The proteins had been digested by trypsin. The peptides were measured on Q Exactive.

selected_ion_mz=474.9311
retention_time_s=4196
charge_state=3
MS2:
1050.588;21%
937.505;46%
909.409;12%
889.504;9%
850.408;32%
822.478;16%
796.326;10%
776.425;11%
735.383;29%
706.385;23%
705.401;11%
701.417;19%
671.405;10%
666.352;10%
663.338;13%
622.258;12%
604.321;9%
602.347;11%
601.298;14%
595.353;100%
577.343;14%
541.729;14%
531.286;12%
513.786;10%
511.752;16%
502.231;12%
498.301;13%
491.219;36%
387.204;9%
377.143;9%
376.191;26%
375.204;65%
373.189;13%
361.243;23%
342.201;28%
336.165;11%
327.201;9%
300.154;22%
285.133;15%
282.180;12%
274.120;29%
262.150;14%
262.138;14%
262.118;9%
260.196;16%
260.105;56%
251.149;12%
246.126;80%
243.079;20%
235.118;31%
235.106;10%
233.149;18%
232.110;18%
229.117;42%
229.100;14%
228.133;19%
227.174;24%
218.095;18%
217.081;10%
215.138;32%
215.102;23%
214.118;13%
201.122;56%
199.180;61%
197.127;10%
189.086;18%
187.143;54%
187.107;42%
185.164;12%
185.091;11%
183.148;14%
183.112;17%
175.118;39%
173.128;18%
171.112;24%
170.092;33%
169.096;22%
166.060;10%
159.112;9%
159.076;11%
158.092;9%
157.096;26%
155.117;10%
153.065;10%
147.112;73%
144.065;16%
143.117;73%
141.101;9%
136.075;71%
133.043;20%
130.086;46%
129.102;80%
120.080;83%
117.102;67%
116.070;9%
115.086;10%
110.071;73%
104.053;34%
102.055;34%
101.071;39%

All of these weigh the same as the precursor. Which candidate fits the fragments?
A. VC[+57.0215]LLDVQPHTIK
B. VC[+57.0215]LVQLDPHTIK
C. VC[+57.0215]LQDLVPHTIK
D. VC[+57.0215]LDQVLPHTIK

(A)
Matching b and y ions: 11 for A, 8 for B, 8 for C and 8 for D.

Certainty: 0.99
Peaks accounted for:
  101.071 Imm-Q
  110.071 Imm-H
  129.102 y1-H2O
  130.086 y1-NH3
  133.043 Imm-C(cam)
  147.112 y1
  232.110 a2
  260.105 b2
  260.196 y2
  336.165 internal PHT
  342.201 internal LLD
  361.243 y3
  373.189 b3
  387.204 internal C[+57.0215]LL
  498.301 y4
  502.231 internal C[+57.0215]LLD
  577.343 y5-H2O
  595.353 y5
  601.298 b5
  705.401 y6-H2O
  706.385 y6-NH3
  822.478 y7
  937.505 y8
  1050.588 y9